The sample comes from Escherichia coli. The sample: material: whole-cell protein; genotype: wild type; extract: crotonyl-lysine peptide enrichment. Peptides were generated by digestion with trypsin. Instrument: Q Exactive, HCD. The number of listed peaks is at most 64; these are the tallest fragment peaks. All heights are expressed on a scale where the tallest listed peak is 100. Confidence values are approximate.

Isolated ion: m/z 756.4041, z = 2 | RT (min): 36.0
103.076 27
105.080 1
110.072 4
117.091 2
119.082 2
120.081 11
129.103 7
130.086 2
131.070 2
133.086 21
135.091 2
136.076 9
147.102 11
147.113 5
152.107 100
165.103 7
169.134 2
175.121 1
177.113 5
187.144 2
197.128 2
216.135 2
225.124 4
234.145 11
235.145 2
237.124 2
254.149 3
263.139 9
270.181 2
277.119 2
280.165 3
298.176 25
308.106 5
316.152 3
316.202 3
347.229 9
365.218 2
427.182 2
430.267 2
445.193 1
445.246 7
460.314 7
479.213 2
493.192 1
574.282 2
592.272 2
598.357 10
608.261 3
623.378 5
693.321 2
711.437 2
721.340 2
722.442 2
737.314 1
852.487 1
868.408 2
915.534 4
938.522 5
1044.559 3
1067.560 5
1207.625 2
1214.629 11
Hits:
1. TK(cr)FESEVYILSK, 0.90
Monoisotopic mass: 1510.7919 Da
Share of listed intensity explained: 35%
Bonds covered: 9 of 11
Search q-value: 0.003
From protein: Elongation factor Tu (tufA, P0A6N3)
Measured neutral mass: 1510.794 Da
Order taken from the database: T1-K2, S5-E6
Fragment annotation:
120.081: immonium F
129.103: y1-H2O
130.086: y1-NH3
136.076: immonium Y
147.113: y1
216.135: y2-H2O
234.145: y2
270.181: a2
280.165: b2-H2O
298.176: b2
316.152: internal SEV
347.229: y3
445.193: internal ESEV
445.246: b3
460.314: y4
479.213: internal SEVY
493.192: internal FESE
574.282: b4
623.378: y5
722.442: y6
938.522: y8
1067.560: y9
1214.629: y10